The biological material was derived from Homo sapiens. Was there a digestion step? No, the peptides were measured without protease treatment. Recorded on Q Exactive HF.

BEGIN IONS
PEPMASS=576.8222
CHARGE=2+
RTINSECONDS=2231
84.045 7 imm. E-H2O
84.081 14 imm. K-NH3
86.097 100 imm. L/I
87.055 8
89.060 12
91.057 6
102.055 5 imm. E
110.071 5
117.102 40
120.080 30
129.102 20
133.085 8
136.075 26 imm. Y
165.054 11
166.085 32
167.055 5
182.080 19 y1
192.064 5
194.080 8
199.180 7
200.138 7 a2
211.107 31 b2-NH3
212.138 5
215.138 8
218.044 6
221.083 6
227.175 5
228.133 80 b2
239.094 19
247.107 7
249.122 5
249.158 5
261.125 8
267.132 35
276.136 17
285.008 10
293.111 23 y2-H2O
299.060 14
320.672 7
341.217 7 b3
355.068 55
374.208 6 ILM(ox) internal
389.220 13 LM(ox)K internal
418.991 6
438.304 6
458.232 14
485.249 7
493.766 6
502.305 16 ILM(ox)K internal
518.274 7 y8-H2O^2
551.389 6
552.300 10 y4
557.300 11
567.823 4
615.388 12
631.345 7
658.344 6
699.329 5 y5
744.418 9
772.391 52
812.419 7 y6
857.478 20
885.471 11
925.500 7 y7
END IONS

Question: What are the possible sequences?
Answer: VQILM(ox)KIEY (0.99)